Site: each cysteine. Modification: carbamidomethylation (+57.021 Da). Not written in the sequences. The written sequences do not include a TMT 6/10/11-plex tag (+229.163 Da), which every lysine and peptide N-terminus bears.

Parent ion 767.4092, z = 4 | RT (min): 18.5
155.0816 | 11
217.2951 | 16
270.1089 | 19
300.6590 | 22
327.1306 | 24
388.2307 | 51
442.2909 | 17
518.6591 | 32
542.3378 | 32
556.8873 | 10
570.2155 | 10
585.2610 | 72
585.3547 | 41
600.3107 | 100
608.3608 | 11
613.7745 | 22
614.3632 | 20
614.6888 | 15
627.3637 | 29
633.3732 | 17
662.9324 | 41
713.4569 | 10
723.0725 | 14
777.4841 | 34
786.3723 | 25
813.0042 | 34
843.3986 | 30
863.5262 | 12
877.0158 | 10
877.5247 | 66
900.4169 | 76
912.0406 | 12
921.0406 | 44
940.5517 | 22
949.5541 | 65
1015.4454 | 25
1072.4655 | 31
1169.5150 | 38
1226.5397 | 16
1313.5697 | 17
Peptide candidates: {"KKPAPDTQAESGPGDGGGEPDGGVR": "99%"}
Elemental formula: C121[13C]12H215N34[15N]3O45
Error: +2.9 ppm
Explained intensity: 91%
Bond coverage: 15 of 24
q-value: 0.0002
From protein: La ribonucleoprotein 1, translational regulator (Larp1, A0A8I6GJC3)
Protein positions: 157-181
What each peak is: 155.0816 is GP internal; 270.1089 is PGD internal; 300.6590 is y6^2+; 327.1306 is GPGD internal; 388.2307 is y4; 442.2909 is b6^3+; 518.6591 is b8^3+; 542.3378 is b9^3+; 556.8873 is b4^2+; 585.2610 is y13^2+; 585.3547 is b10^3+; 600.3107 is y6; 613.7745 is y14^2+; 614.3632 is b11^3+; 633.3732 is b12^3+; 662.9324 is b6^2+; 713.4569 is b7^2+; 723.0725 is b15^3+; 777.4841 is b8^2+; 786.3723 is y8; 813.0042 is b9^2+; 843.3986 is y9; 877.5247 is b10^2+; 900.4169 is y10; 912.0406 is b11-H2O^2+; 921.0406 is b11^2+; 940.5517 is b12-H2O^2+; 949.5541 is b12^2+; 1015.4454 is y11; 1072.4655 is y12; 1169.5150 is y13; 1226.5397 is y14; 1313.5697 is y15

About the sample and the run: Species sampled: Rattus norvegicus. Sample details: material: adenohypophysis; multiplexed conditions: negative control and GnRH (gonadorelin) treated. Proteolysis: trypsin. Spectra were acquired by HCD fragmentation; the instrument was Q Exactive HF.